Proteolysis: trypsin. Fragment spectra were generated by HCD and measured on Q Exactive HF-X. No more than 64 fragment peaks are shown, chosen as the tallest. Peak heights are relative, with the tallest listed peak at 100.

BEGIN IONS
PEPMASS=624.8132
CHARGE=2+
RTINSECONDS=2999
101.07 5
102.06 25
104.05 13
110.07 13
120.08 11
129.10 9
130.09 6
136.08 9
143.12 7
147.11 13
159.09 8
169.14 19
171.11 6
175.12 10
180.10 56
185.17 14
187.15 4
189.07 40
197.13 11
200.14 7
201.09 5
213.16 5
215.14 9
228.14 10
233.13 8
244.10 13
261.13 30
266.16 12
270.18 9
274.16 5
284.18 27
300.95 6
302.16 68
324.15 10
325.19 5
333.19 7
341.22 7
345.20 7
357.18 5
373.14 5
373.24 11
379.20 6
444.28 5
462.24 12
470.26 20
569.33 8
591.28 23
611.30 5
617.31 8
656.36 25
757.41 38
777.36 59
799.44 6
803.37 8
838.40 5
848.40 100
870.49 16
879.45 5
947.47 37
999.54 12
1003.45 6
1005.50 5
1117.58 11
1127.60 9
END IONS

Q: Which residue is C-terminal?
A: R, arginine.

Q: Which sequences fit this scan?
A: MGLVAWEESAR
Reliability: 0.99

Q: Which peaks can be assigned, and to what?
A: 102.06: imm E, 104.05: imm M, 143.12: internal-GL-CO, 159.09: imm W, 171.11: internal-GL, 175.12: y1, 185.17: internal-LV-CO, 189.07: b2, 213.16: internal-LV, 270.18: internal-GLV, 274.16: a3, 302.16: b3, 333.19: y3, 341.22: internal-GLVA, 462.24: y4, 591.28: y5, 777.36: y6, 848.40: y7, 947.47: y8, 1117.58: y10